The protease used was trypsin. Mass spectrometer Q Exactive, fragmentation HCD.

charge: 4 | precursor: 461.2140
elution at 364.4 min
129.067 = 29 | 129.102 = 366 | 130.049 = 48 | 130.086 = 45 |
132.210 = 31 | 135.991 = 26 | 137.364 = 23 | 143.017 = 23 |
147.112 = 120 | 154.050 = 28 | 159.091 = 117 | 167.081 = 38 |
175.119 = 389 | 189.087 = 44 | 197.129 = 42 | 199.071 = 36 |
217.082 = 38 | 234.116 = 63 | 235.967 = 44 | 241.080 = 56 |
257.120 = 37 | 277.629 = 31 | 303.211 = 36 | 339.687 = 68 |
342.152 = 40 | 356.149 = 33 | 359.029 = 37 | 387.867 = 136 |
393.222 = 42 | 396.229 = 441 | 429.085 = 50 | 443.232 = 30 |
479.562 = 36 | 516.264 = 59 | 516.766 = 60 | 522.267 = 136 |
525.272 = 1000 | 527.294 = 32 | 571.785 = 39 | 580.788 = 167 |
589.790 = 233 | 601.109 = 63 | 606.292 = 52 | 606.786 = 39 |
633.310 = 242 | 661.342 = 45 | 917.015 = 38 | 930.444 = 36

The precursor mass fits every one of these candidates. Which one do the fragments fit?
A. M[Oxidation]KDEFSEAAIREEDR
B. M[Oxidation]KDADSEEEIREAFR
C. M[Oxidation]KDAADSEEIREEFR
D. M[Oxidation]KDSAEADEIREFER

Result: B, M[Oxidation]KDADSEEEIREAFR. b and y ions with a match: 1 for A, 8 for B, 1 for C and 1 for D.

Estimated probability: 99%
Peak annotations: 175.119 y1 +R | 393.222 y3 +AF | 522.267 y4 +E | 339.687 y5^2+ +R | 396.229 y6^2+ +I | 525.272 y8^2+ +EE | 589.790 y9^2+ +E | 633.310 y10^2+ +S | 661.342 y5-17 | 516.264 y8-18^2+ | 580.788 y9-18^2+ | 189.087 int. SE-28 | 199.071 int. SE-18 | 217.082 int. SE | 516.766 y8-18^2+ iso1